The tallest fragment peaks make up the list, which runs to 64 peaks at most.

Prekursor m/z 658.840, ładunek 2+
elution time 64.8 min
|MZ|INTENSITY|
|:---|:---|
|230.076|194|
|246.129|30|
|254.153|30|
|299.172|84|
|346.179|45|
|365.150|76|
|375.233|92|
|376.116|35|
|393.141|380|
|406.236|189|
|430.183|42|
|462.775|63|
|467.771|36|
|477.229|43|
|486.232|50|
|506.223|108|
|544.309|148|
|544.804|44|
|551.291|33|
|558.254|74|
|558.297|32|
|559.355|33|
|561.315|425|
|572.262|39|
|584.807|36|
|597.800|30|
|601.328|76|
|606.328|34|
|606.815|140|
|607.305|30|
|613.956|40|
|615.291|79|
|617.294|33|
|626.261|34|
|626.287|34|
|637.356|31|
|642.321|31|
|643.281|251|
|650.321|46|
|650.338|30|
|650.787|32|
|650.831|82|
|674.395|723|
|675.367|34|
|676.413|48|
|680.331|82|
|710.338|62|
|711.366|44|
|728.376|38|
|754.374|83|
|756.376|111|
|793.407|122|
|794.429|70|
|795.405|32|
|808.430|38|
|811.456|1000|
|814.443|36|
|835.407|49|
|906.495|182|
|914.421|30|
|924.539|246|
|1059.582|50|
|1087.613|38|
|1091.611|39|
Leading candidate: DNYIHLWSLR
P(correct): 99%
Next best: none in contention
PTMs: none; Monoisotopic mass: 1315.6673 Da; Bonds covered: 7 of 9; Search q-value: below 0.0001; Stretches of unproven order: S8-R10
Peak identities: 811.456 = y6; 674.395 = y5; 561.315 = y4; 393.141 = b3; 643.281 = b5; 924.539 = y7; 230.076 = b2; 406.236 = y6^2; 544.309 = y8^2; 756.376 = b6; 506.223 = b4; 375.233 = y3; 615.291 = a5; 601.328 = y9^2; 365.150 = a3; 794.429 = y6-17; 462.775 = y7^2; 650.321 = precursor-17^2; 728.376 = a6; 1087.613 = y8; 376.116 = b3-17; 626.261 = b5-17

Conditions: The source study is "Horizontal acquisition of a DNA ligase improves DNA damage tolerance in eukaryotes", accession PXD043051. Sample source (organism): Adineta vaga. Conditions of this sample: material: whole animal soluble protein extract. Peptides were produced with trypsin as the protease. Data were collected on timsTOF Pro.